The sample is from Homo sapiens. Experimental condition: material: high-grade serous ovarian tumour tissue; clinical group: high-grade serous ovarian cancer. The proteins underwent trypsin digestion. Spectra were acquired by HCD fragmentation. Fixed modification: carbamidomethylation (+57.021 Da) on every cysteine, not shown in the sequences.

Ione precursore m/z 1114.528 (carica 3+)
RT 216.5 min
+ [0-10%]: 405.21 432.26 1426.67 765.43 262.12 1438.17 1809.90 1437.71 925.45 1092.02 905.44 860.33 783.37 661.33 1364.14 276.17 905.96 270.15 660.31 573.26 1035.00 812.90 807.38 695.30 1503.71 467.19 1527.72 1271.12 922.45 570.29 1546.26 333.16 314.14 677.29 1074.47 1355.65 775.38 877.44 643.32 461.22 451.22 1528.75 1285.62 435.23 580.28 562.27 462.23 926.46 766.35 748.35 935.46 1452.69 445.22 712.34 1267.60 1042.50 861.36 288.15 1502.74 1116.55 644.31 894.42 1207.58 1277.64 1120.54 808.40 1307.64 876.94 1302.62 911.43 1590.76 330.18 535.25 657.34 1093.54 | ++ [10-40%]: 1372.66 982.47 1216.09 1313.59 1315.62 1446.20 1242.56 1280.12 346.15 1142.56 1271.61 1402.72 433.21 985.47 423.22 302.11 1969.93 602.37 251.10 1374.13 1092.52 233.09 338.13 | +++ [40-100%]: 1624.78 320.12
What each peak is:
233.09 b2-H2O
251.10 b2
262.12 internal FN
270.15 internal SSI-H2O
276.17 y2
288.15 internal SSI
314.14 internal NAQ
320.12 b3-H2O
333.16 internal FNA
338.13 b3
346.15 internal CGK
423.22 a4
432.26 y4
433.21 b4-H2O
435.23 internal SSIF
451.22 b4
461.22 internal FNAQ
462.23 internal SIFN
580.28 b5-H2O
602.37 y6
695.30 b6-NH3
712.34 b6
765.43 y7
766.35 b7-NH3
783.37 b7
812.90 y15(2+)
876.94 y16(2+)
877.44 y16(2+) 13C
905.44 y17(2+)
911.43 b8
925.45 y8
982.47 y9
985.47 y18(2+)
1035.00 y19(2+)
1092.02 y20(2+)
1092.52 y20(2+) 13C
1142.56 y21(2+)
1207.58 y22-NH3(2+)
1216.09 y22(2+)
1242.56 y11
1271.12 y23-H2O(2+)
1271.61 y23-NH3(2+)
1280.12 y23(2+)
1313.59 y12
1315.62 y24(2+)
1355.65 b12-NH3
1364.14 y25-NH3(2+)
1372.66 b12
1426.67 y13
1446.20 y26(2+)
1502.74 y27(2+)
1527.72 y14
1546.26 y28(2+)
1624.78 y15
1809.90 y17
1969.93 y18
Top candidate: YSSIFNAQFTNVCGKPTLAEMGCYGLGVTR
Est. probability: 99%
Mods: only the fixed ones
Formula: C146H225N39O45S3
Calculated monoisotopic mass: 3340.5679 Da
Backbone bonds with an ion: 23 of 29
Protein: Probable proline--tRNA ligase, mitochondrial (PARS2, Q7L3T8)
Protein positions: 317-346
Residues whose order the peaks leave open: Y1-S2, F5-N6, E20-M21, G25-L26, G27-V28, T29-R30